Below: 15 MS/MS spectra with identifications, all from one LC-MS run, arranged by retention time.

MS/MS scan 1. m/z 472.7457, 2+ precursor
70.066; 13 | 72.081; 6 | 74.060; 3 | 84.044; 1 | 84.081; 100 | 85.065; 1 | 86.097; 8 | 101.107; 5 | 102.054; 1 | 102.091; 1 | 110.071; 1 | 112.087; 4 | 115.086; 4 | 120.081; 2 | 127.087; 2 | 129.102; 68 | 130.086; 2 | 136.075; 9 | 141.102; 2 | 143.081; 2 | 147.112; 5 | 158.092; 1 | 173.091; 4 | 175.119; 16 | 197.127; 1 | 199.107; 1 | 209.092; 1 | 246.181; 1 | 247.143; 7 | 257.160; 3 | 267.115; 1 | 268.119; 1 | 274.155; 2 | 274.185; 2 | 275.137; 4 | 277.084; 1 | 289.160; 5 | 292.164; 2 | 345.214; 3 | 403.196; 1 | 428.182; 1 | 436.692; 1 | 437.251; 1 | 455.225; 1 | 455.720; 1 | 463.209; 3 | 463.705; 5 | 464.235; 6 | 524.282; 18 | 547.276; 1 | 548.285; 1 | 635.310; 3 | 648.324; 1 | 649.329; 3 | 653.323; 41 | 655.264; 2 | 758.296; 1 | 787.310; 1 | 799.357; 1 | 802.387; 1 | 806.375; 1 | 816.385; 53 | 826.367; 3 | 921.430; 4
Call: KYESYVR
P(correct): 99%
Close rivals: none
Formula: C43H65N11O13
Calculated monoisotopic mass: 943.4763 Da
Mass error: +0.5 ppm
Backbone bonds with an ion: 6 of 6
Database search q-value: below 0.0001
Taxon: Saccharomyces cerevisiae
Residues whose order the peaks leave open: none
Fragment annotation: 175.119 = y1; 274.185 = y2; 437.251 = y3; 524.282 = y4; 653.323 = y5; 816.385 = y6; 292.164 = b2; 158.092 = y1-NH3; 257.160 = y2-NH3; 635.310 = y5-H2O; 799.357 = y6-NH3; 274.155 = b2-H2O; 275.137 = b2-NH3; 403.196 = b3-H2O; 101.107 = a1; 464.235 = precursor-NH3²⁺; 72.081 = immonium V; 84.044 = immonium E-H2O; 84.081 = immonium K-NH3; 102.054 = immonium E; 112.087 = immonium R-NH3; 136.075 = immonium Y

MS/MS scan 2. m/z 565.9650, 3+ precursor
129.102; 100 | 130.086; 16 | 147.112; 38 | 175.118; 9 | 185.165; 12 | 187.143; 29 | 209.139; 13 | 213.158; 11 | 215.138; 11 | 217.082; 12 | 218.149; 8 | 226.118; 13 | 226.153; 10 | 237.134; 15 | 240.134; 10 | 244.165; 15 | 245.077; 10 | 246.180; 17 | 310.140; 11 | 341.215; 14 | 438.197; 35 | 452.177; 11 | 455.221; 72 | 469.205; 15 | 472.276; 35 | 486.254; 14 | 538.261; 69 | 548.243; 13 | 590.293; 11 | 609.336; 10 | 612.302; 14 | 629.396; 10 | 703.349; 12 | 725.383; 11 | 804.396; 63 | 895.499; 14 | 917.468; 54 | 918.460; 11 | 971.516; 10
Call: [Gln->pyro-Glu]-QKDEKLPQHHPEVK
P(correct): 99%
Close rivals: none
Formula: C75H118N22O23
Calculated monoisotopic mass: 1694.8740 Da
Mass error: -0.5 ppm
Backbone bonds with an ion: 7 of 13
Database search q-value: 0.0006
Taxon: Saccharomyces cerevisiae
Residues whose order the peaks leave open: Q1-K2, D3-K5, P7-H9, P11-E12
Fragment annotation: 147.112 = y1; 246.180 = y2; 472.276 = y4; 609.336 = y5; 971.516 = y8; 486.254 = y8²⁺; 240.134 = b2; 612.302 = b5; 725.383 = b6; 129.102 = y1-H2O; 130.086 = y1-NH3

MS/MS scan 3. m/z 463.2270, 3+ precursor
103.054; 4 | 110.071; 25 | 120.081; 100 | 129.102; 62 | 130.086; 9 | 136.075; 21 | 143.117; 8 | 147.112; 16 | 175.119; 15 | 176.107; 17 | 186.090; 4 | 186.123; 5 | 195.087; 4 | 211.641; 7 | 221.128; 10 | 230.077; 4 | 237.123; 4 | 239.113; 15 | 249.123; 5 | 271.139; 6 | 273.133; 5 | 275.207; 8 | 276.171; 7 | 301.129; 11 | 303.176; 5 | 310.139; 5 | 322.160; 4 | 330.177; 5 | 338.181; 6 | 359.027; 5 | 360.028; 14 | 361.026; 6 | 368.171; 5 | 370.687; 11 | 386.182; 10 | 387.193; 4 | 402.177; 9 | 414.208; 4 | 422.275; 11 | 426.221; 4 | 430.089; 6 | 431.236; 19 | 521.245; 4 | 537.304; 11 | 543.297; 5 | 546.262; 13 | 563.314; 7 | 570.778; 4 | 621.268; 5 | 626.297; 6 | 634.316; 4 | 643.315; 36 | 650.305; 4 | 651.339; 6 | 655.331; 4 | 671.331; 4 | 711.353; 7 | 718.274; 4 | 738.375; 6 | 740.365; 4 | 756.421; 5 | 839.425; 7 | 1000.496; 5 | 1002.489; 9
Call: FTHYTSNDFKK
P(correct): 99%
Close rivals: none
Formula: C64H90N16O19
Calculated monoisotopic mass: 1386.6568 Da
Mass error: +1.7 ppm
Backbone bonds with an ion: 9 of 10
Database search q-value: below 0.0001
Taxon: Saccharomyces cerevisiae
Residues whose order the peaks leave open: F1-T2
Fragment annotation: 147.112 = y1; 275.207 = y2; 422.275 = y3; 211.641 = y3²⁺; 537.304 = y4; 651.339 = y5; 738.375 = y6; 839.425 = y7; 1002.489 = y8; 249.123 = b2; 386.182 = b3; 129.102 = y1-H2O; 130.086 = y1-NH3; 634.316 = y5-NH3; 368.171 = b3-H2O; 221.128 = a2; 230.077 = int ND; 239.113 = int TH; 273.133 = int HY-CO; 276.171 = int FK; 301.129 = int HY; 402.177 = int THY; 110.071 = immonium H; 120.081 = immonium F; 136.075 = immonium Y

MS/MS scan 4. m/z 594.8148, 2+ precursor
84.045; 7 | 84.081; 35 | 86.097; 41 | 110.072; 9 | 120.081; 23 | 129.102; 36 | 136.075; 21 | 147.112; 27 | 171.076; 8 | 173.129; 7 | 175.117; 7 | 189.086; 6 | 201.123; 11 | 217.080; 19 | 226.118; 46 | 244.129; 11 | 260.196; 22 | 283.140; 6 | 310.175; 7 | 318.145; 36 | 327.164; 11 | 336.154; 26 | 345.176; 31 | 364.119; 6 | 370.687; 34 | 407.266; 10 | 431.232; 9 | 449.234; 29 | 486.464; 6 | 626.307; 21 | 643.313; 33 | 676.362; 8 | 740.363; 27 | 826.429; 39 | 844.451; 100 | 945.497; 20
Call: GSVTPANISSQK
P(correct): 90%
Close rivals: none
Formula: C49H85N15O19
Calculated monoisotopic mass: 1187.6146 Da
Mass error: +0.4 ppm
Backbone bonds with an ion: 5 of 11
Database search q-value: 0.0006
Taxon: Saccharomyces cerevisiae
Residues whose order the peaks leave open: G1-V3, P5-A6, N7-I8, S9-Q11
Fragment annotation: 147.112 = y1; 449.234 = y4; 676.362 = y6; 844.451 = y8; 945.497 = y9; 244.129 = b3; 345.176 = b4; 129.102 = y1-H2O; 226.118 = b3-H2O; 327.164 = b4-H2O; 173.129 = int VT-CO; 201.123 = int VT; 283.140 = int PAN; 84.045 = immonium Q-NH3; 84.081 = immonium K-NH3; 86.097 = immonium L/I

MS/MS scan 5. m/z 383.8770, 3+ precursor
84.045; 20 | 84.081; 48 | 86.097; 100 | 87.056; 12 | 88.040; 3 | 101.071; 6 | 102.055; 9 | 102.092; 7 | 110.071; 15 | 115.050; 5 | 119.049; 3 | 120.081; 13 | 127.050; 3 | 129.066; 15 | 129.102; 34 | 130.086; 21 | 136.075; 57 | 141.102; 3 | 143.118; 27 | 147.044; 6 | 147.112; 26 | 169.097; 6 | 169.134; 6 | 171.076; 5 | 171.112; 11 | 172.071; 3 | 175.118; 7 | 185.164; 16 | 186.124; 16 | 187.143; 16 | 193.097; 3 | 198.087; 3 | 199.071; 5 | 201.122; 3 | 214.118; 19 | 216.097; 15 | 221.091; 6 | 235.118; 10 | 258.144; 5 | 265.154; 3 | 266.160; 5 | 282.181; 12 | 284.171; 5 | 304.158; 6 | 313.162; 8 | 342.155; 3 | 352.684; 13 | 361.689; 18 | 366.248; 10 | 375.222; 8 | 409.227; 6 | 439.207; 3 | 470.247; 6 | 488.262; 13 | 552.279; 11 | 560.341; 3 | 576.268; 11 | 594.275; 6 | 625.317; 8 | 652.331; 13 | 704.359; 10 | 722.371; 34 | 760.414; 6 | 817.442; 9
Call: TNVIPHGFHK
P(correct): 99%
Close rivals: none
Formula: C53H80N16O13
Calculated monoisotopic mass: 1148.6091 Da
Mass error: +0.1 ppm
Backbone bonds with an ion: 6 of 9
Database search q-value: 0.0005
Taxon: Saccharomyces cerevisiae
Residues whose order the peaks leave open: T1-N2, V3-I4, G7-F8
Fragment annotation: 147.112 = y1; 284.171 = y2; 488.262 = y4; 625.317 = y5; 313.162 = y5²⁺; 722.371 = y6; 361.689 = y6²⁺; 216.097 = b2; 129.102 = y1-H2O; 130.086 = y1-NH3; 266.160 = y2-H2O; 470.247 = y4-H2O; 198.087 = b2-H2O; 199.071 = b2-NH3; 342.155 = int HGF; 439.207 = int PHGF; 576.268 = int PHGFH; 84.081 = immonium K-NH3; 86.097 = immonium L/I; 87.056 = immonium N; 110.071 = immonium H; 120.081 = immonium F

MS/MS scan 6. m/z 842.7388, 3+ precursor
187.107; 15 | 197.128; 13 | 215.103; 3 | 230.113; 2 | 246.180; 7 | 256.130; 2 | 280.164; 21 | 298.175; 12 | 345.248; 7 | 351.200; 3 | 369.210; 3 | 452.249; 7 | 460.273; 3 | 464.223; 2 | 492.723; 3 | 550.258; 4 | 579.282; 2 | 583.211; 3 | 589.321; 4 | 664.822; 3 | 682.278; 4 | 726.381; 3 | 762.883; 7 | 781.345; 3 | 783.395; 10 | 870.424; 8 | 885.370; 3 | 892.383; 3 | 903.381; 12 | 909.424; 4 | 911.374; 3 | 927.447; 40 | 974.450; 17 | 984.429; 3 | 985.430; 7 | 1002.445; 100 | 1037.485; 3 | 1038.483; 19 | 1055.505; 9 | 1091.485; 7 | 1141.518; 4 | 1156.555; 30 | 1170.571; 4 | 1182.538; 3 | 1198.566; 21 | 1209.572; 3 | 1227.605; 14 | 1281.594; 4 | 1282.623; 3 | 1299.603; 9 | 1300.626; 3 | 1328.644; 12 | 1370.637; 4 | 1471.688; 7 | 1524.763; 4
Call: DVDDNRTSVPVTATQGSGHEDVVK
P(correct): 99%
Close rivals: none
Formula: C103H168N32O42
Calculated monoisotopic mass: 2525.1994 Da
Mass error: -1.9 ppm
Backbone bonds with an ion: 16 of 23
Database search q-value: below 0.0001
Taxon: Saccharomyces cerevisiae
Residues whose order the peaks leave open: D1-V2, D3-S8, V23-K24
Fragment annotation: 246.180 = y2; 345.248 = y3; 460.273 = y4; 589.321 = y5; 726.381 = y6; 783.395 = y7; 870.424 = y8; 927.447 = y9; 464.223 = y9²⁺; 1055.505 = y10; 1156.555 = y11; 1227.605 = y12; 1328.644 = y13; 664.822 = y13²⁺; 1524.763 = y15; 762.883 = y15²⁺; 215.103 = b2; 903.381 = b8; 1002.445 = b9; 550.258 = b10²⁺; 1198.566 = b11; 1299.603 = b12; 1370.637 = b13; 1471.688 = b14; 1091.485 = b21²⁺; 1037.485 = y10-H2O; 1038.483 = y10-NH3; 1209.572 = y12-H2O; 885.370 = b8-H2O; 984.429 = b9-H2O; 985.430 = b9-NH3; 492.723 = b9-H2O²⁺; 1281.594 = b12-H2O; 187.107 = a2; 974.450 = a9; 1170.571 = a11; 197.128 = int VP; 230.113 = int TQ; 280.164 = int PVT-H2O; 298.175 = int PVT; 369.210 = int PVTA

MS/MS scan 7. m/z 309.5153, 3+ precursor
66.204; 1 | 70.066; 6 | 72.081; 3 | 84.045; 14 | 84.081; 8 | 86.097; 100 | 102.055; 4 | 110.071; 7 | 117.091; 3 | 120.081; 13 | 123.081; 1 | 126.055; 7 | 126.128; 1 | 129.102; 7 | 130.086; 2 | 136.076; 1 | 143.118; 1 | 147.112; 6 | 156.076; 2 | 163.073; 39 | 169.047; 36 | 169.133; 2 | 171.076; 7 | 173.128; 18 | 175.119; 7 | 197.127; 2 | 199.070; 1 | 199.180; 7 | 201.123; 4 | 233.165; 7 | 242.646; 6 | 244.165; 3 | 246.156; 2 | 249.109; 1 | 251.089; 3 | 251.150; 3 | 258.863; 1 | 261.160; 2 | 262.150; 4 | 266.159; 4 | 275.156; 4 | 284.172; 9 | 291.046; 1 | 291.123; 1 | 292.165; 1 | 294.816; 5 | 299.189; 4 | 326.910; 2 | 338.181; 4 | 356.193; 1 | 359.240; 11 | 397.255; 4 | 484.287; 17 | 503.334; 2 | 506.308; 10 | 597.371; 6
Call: ESLLSLHK
P(correct): 99%
Close rivals: none
Formula: C41H71N11O13
Calculated monoisotopic mass: 925.5233 Da
Mass error: +0.8 ppm
Backbone bonds with an ion: 5 of 7
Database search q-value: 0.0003
Taxon: Saccharomyces cerevisiae
Residues whose order the peaks leave open: E1-L3
Fragment annotation: 147.112 = y1; 284.172 = y2; 397.255 = y3; 484.287 = y4; 242.646 = y4²⁺; 597.371 = y5; 299.189 = y5²⁺; 129.102 = y1-H2O; 130.086 = y1-NH3; 266.159 = y2-H2O; 199.070 = b2-H2O; 102.055 = a1; 338.181 = int SLH; 84.045 = immonium E-H2O; 84.081 = immonium K-NH3; 86.097 = immonium L/I; 110.071 = immonium H

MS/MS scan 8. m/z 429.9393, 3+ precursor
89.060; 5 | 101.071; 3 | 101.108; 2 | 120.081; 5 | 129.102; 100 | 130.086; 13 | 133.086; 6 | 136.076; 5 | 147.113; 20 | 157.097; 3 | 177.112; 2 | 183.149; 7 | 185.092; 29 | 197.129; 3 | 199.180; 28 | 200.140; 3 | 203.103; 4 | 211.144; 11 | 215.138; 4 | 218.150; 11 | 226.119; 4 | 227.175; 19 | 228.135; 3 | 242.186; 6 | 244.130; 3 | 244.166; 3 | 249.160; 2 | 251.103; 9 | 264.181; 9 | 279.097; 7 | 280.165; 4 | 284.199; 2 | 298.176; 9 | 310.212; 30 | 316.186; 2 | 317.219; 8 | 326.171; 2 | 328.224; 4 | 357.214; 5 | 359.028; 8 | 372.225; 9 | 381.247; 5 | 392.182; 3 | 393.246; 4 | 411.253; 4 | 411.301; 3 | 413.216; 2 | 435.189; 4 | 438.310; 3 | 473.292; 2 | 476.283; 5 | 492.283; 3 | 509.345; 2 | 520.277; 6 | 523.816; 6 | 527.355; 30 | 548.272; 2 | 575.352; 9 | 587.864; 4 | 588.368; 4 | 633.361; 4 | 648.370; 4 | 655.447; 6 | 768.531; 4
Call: LKDYLKPLVAK
P(correct): 99%
Close rivals: none
Formula: C62H106N14O15
Calculated monoisotopic mass: 1286.7962 Da
Mass error: -0.1 ppm
Backbone bonds with an ion: 9 of 10
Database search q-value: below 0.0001
Taxon: Saccharomyces cerevisiae
Residues whose order the peaks leave open: P7-L8
Fragment annotation: 147.113 = y1; 218.150 = y2; 317.219 = y3; 527.355 = y5; 264.181 = y5²⁺; 655.447 = y6; 768.531 = y7; 523.816 = y9²⁺; 587.864 = y10²⁺; 242.186 = b2; 357.214 = b3; 520.277 = b4; 633.361 = b5; 129.102 = y1-H2O; 130.086 = y1-NH3; 200.140 = y2-H2O; 372.225 = b6-H2O²⁺; 492.283 = a4; 284.199 = int LVA; 310.212 = int PLV; 381.247 = int PLVA; 392.182 = int DYL; 438.310 = int KPLV; 101.108 = immonium K; 136.076 = immonium Y; 588.368 = y10²⁺+i

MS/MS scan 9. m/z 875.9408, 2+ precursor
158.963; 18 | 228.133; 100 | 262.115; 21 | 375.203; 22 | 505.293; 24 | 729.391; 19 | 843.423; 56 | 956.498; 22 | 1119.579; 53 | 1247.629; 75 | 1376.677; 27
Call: LNFEGAYINSHGTLSK
P(correct): 99%
Close rivals: none
Formula: C78H119N21O25
Calculated monoisotopic mass: 1749.8686 Da
Mass error: -0.9 ppm
Backbone bonds with an ion: 8 of 15
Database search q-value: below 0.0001
Taxon: Saccharomyces cerevisiae
Residues whose order the peaks leave open: L1-N2, G5-A6, S10-H11, G12-K16
Fragment annotation: 505.293 = y5; 729.391 = y7; 843.423 = y8; 956.498 = y9; 1119.579 = y10; 1247.629 = y12; 1376.677 = y13; 228.133 = b2; 375.203 = b3; 262.115 = int NF

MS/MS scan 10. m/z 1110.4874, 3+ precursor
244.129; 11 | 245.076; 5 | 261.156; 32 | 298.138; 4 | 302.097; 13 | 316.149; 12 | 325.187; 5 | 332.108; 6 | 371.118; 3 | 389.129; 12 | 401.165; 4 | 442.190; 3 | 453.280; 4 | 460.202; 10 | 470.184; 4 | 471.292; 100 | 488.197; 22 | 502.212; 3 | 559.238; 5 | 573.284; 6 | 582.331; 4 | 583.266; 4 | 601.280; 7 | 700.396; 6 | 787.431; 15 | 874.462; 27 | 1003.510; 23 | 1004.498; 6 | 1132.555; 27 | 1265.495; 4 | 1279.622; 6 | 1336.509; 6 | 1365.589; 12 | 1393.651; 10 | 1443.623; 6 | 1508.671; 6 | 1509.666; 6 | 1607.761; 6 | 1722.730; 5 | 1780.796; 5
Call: ISDEGVAEDEFDKDGDVDNFEESSTQPINK
P(correct): 90%
Close rivals: none
Formula: C139H209N35O60
Calculated monoisotopic mass: 3328.4379 Da
Mass error: +0.7 ppm
Backbone bonds with an ion: 14 of 29
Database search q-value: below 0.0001
Taxon: Saccharomyces cerevisiae
Residues whose order the peaks leave open: I1-D3, E4-G5, A7-D16, T25-Q26, P27-I28, N29-K30
Fragment annotation: 261.156 = y2; 471.292 = y4; 700.396 = y6; 787.431 = y7; 874.462 = y8; 1003.510 = y9; 1132.555 = y10; 1279.622 = y11; 1393.651 = y12; 1508.671 = y13; 1607.761 = y14; 316.149 = b3; 502.212 = b5; 601.280 = b6; 1722.730 = b16; 244.129 = y2-NH3; 453.280 = y4-H2O; 582.331 = y5-NH3; 298.138 = b3-H2O; 583.266 = b6-H2O; 573.284 = a6; 245.076 = int DE; 302.097 = int DEG; 325.187 = int PIN; 332.108 = int SDE; 389.129 = int SDEG; 401.165 = int DEGV; 1509.666 = y13+i

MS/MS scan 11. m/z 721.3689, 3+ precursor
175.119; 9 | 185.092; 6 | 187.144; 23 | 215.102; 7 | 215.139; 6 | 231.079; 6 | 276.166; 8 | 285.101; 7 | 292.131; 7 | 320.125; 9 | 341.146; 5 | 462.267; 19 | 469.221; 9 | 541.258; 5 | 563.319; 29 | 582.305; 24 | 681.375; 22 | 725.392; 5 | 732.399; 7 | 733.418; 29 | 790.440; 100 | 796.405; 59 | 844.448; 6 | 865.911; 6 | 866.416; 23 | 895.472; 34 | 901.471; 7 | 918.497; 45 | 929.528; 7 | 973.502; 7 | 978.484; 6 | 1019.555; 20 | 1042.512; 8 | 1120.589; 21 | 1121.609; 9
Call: HM[Oxidation]ALLVDVM[Oxidation]TTQGGLTSVTR
P(correct): 99%
Close rivals: none
Formula: C90H156N26O31S2
Calculated monoisotopic mass: 2161.0871 Da
Mass error: -1.0 ppm
Backbone bonds with an ion: 15 of 19
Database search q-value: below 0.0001
Taxon: Saccharomyces cerevisiae
Residues whose order the peaks leave open: H1-M2, A3-L4, G14-L15, S17-V18
Fragment annotation: 175.119 = y1; 276.166 = y2; 462.267 = y4; 563.319 = y5; 733.418 = y7; 790.440 = y8; 918.497 = y9; 1019.555 = y10; 1120.589 = y11; 285.101 = b2; 469.221 = b4; 582.305 = b5; 681.375 = b6; 796.405 = b7; 895.472 = b8; 1042.512 = b9; 901.471 = y9-NH3; 732.399 = b7-CH4SO; 187.144 = int LT-CO; 215.102 = int VD; 215.139 = int LT

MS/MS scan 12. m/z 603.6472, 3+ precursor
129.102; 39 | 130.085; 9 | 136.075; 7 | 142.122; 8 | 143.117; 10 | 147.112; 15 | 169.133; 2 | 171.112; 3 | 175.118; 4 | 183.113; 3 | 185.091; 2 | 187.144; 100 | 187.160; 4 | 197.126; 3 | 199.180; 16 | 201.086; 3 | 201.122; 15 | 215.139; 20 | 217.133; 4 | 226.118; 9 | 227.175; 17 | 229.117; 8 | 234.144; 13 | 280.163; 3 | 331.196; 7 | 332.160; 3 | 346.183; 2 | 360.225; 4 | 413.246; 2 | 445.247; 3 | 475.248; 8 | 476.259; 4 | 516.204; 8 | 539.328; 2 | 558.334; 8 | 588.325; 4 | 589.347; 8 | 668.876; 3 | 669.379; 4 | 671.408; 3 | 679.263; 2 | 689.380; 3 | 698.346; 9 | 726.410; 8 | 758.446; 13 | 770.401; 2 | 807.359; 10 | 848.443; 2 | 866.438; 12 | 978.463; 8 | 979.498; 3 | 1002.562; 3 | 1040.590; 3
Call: DREDYKPFSIIVGNR
P(correct): 90%
Close rivals: none
Formula: C80H125N23O25
Calculated monoisotopic mass: 1807.9217 Da
Mass error: -1.1 ppm
Backbone bonds with an ion: 9 of 14
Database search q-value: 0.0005
Taxon: Saccharomyces cerevisiae
Residues whose order the peaks leave open: D1-D4, P7-F8, G13-N14
Fragment annotation: 175.118 = y1; 346.183 = y3; 445.247 = y4; 558.334 = y5; 671.408 = y6; 758.446 = y7; 1002.562 = y9; 516.204 = b4; 679.263 = b5; 807.359 = b6; 136.075 = immonium Y

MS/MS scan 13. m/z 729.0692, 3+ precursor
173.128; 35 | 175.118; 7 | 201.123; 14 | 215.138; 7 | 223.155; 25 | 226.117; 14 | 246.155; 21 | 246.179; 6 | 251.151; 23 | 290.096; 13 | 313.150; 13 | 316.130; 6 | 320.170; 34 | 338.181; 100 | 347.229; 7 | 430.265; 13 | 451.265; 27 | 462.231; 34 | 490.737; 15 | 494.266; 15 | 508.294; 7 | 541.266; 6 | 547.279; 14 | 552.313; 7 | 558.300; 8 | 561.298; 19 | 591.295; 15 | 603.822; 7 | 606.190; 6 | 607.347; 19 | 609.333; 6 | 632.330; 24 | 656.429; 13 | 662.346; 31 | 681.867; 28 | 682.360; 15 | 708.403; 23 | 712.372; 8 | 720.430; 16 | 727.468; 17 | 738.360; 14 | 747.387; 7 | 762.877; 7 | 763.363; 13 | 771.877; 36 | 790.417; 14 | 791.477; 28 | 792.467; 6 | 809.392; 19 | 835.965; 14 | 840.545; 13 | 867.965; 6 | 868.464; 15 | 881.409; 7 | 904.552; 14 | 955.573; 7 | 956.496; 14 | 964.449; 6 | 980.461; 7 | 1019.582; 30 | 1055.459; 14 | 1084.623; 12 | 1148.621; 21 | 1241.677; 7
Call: SIHITGVSNKEDLALIM[Oxidation]TVK
P(correct): 99%
Close rivals: none
Formula: C95H165N25O31S
Calculated monoisotopic mass: 2184.1824 Da
Mass error: +1.5 ppm
Backbone bonds with an ion: 15 of 19
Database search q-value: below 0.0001
Taxon: Saccharomyces cerevisiae
Residues whose order the peaks leave open: S1-I2, S8-K10, V19-K20
Fragment annotation: 246.179 = y2; 347.229 = y3; 494.266 = y4; 607.347 = y5; 720.430 = y6; 791.477 = y7; 904.552 = y8; 1019.582 = y9; 1148.621 = y10; 867.965 = y16²⁺; 201.123 = b2; 338.181 = b3; 451.265 = b4; 552.313 = b5; 609.333 = b6; 708.403 = b7; 430.265 = y4-CH4SO; 656.429 = y6-CH4SO; 727.468 = y7-CH4SO; 1084.623 = y10-CH4SO; 835.965 = y16-CH4SO²⁺; 320.170 = b3-H2O; 173.128 = a2; 215.138 = int IT; 223.155 = int IH-CO; 251.151 = int IH

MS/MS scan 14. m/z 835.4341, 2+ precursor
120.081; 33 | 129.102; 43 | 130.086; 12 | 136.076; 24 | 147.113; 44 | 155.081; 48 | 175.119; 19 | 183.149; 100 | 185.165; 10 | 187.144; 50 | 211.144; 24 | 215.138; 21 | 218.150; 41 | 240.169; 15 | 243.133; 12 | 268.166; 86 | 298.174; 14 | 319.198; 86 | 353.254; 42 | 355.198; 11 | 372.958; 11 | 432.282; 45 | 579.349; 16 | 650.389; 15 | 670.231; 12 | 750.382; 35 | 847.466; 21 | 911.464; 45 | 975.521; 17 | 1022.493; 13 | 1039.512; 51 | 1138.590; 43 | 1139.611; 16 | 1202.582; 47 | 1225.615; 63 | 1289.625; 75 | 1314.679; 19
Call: LGPLSYQNM[Oxidation]AFITAK
P(correct): 99%
Close rivals: none
Formula: C76H120N18O22S
Calculated monoisotopic mass: 1668.8545 Da
Mass error: -0.5 ppm
Backbone bonds with an ion: 11 of 14
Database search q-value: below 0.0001
Taxon: Saccharomyces cerevisiae
Residues whose order the peaks leave open: L1-G2, Y6-Q7, N8-M9
Fragment annotation: 147.113 = y1; 218.150 = y2; 319.198 = y3; 432.282 = y4; 579.349 = y5; 650.389 = y6; 911.464 = y8; 1202.582 = y10; 1289.625 = y11; 750.382 = y13²⁺; 268.166 = b3; 129.102 = y1-H2O; 130.086 = y1-NH3; 847.466 = y8-CH4SO; 975.521 = y9-CH4SO; 1022.493 = y9-NH3; 1138.590 = y10-CH4SO; 1225.615 = y11-CH4SO; 240.169 = a3; 155.081 = int GP; 183.149 = int PL-CO; 187.144 = int IT-CO; 211.144 = int PL; 215.138 = int IT; 298.174 = int PLS; 355.198 = int GPLS; 120.081 = immonium F; 136.076 = immonium Y

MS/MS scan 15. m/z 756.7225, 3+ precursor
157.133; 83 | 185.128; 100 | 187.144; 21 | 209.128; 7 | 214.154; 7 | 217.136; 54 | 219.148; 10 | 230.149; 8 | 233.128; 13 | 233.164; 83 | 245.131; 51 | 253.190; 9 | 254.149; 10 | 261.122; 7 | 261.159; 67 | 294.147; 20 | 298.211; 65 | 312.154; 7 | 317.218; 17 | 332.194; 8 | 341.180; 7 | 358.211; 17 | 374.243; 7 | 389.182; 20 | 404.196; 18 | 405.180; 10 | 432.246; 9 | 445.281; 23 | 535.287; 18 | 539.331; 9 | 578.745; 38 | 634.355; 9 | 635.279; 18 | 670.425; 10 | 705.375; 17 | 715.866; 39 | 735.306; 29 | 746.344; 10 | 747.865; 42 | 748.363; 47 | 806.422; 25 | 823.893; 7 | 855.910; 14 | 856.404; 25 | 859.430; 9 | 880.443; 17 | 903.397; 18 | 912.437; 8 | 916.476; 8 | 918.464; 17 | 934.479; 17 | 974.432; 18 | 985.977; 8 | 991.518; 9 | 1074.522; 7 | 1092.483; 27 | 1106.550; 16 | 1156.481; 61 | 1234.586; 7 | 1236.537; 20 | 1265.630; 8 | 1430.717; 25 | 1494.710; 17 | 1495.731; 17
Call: AIIFISEPYQDNKDVIQM[Oxidation]K
P(correct): 99%
Close rivals: none
Formula: C102H162N24O32S
Calculated monoisotopic mass: 2267.1508 Da
Mass error: -2.2 ppm
Backbone bonds with an ion: 11 of 18
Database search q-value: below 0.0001
Taxon: Saccharomyces cerevisiae
Residues whose order the peaks leave open: A1-I2, S6-E7, P8-Y9, N12-D14, I16-Q17, M18-K19
Fragment annotation: 294.147 = y2; 535.287 = y4; 634.355 = y5; 991.518 = y8; 1106.550 = y9; 1234.586 = y10; 1494.710 = y12; 747.865 = y12²⁺; 855.910 = y14²⁺; 912.437 = y15²⁺; 985.977 = y16²⁺; 185.128 = b2; 298.211 = b3; 445.281 = b4; 230.149 = y2-CH4SO; 404.196 = y3-H2O; 405.180 = y3-NH3; 1430.717 = y12-CH4SO; 715.866 = y12-CH4SO²⁺; 880.443 = y15-CH4SO²⁺; 157.133 = a2; 374.243 = int IIF; 389.182 = int PYQ; 746.344 = int PYQDNK; 748.363 = y12²⁺+i; 856.404 = y14²⁺+i

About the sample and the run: The sample material stems from Saccharomyces cerevisiae. Sample details: material: whole cell lysate, affinity pulldown eluate; medium: YPD; time: mid-exponential phase. Enzymatic digestion was performed using trypsin. Instrument of acquisition: Q Exactive.